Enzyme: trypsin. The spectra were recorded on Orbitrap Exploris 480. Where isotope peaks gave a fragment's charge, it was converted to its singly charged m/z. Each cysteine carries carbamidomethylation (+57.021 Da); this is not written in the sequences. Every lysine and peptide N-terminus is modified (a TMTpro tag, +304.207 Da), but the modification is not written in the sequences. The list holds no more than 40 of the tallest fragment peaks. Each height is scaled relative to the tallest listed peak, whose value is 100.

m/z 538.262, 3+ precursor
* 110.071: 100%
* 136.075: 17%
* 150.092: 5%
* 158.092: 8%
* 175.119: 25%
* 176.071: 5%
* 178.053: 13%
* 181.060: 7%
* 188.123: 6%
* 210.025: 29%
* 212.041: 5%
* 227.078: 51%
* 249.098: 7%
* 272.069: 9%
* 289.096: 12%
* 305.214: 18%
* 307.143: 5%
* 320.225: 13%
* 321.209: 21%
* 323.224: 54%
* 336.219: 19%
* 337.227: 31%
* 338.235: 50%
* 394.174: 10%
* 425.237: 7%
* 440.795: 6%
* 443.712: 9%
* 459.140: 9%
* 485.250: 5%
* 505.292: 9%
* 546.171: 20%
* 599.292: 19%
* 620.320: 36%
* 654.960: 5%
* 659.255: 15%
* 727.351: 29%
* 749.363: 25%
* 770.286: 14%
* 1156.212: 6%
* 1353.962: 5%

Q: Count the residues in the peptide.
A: Number of residues: 10.

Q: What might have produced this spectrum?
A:
#1 AEDEHQNYFR: 0.99

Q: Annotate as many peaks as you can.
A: y1 175.119, y3 485.250, y4 599.292, y5 727.351, b2 505.292, b3 620.320, b4 749.363, b5++ 443.712, y1-NH3 158.092, immonium H 110.071, immonium Y 136.075, intact tag 305.214

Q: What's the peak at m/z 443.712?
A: The annotation at m/z 443.712 is b5++, which stands for the first 5 residues (AEDEH), charge 2+.

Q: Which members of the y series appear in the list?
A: y1, y3, y4 and y5.

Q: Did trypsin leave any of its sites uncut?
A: None were missed.

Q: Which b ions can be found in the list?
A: b2, b3, b4 and b5.